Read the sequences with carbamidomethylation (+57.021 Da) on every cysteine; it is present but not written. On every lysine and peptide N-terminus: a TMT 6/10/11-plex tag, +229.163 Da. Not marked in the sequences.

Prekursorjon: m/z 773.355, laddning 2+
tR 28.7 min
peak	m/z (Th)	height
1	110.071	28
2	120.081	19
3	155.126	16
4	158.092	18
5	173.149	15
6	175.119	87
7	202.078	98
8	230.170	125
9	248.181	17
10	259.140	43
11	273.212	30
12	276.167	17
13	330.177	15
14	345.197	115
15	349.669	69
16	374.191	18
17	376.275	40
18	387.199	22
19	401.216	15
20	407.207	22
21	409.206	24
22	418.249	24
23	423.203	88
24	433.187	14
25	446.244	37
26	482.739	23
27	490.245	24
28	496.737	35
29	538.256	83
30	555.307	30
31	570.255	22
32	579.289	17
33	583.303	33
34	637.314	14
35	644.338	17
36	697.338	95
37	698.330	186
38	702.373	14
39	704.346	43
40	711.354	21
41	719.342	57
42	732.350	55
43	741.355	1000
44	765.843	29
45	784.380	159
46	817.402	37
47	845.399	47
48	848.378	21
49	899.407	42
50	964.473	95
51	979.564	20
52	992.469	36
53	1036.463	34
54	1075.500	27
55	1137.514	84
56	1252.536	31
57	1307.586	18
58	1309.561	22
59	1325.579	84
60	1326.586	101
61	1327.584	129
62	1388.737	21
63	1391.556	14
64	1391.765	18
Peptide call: DTHDFFM(ox)MTR
Reliability: almost certain
Modifications: oxidation on M7; Calculated mass: 1544.6955 Da; Bond coverage: 9 of 9; Observed mass: 1544.695 Da
Assignments: 175.119 y(1) | 276.167 y(2) | 407.207 y(3) | 848.378 y(6) | 345.197 b(1) | 446.244 b(2) | 583.303 b(3) | 698.330 b(4) | 845.399 b(5) | 423.203 b(5)++ | 992.469 b(6) | 496.737 b(6)++ | 570.255 b(7)++ | 158.092 y(1)-NH3 | 259.140 y(2)-NH3 | 490.245 y(4)-CH4SO | 637.314 y(5)-CH4SO | 784.380 y(6)-CH4SO | 899.407 y(7)-CH4SO | 1036.463 y(8)-CH4SO | 1137.514 y(9)-CH4SO | 1075.500 b(7)-CH4SO | 1252.536 b(8)-H2O | 1307.586 b(9)-CH4SO | 418.249 a(2) | 555.307 a(3) | 817.402 a(5) | 964.473 a(6) | 741.355 prec-CH4SO++ | 110.071 H immonium | 120.081 F immonium | 230.170 tag ion

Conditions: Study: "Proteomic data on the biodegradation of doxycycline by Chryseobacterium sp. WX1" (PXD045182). Sample species: Chryseobacterium sp. P567. The sample: strain: WX1; material: cells; time: 24 h; medium: doxycycline degradation medium. Proteolysis was carried out with trypsin. Precursors were fragmented using HCD; instrument: Orbitrap Exploris 480.